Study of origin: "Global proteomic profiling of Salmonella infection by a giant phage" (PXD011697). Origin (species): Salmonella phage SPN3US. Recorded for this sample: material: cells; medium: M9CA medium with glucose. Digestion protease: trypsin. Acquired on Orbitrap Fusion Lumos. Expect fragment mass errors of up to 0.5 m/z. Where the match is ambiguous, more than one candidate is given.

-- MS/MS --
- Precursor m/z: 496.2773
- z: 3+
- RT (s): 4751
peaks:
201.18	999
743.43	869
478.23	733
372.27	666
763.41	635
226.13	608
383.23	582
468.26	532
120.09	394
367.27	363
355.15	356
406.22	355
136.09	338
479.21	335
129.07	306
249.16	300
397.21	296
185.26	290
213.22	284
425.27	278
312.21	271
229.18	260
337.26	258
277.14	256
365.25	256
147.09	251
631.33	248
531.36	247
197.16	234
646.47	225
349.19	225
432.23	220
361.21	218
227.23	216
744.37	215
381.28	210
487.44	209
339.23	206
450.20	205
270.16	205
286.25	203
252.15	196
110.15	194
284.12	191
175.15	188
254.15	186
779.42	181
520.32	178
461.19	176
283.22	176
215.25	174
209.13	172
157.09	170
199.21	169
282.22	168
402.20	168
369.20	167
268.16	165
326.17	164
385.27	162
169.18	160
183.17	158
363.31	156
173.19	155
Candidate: YIEPQLPDVATLK
Confidence: near certain, 99%
Other possibilities: none in contention
Mods: none; Formula: C69H111N15O21; Intensity explained: 25%; Bond coverage: 9 of 12; Order not shown by the fragments: Y1-I2, P4-Q5, T11-L12
Fragment ions:
129.07	y1-18
136.09	imm Y
147.09	y1
249.16	a2
277.14	b2
361.21	y3
372.27	y7^2
406.22	b3
432.23	y4
531.36	y5
631.33	b5
646.47	y6
743.43	y7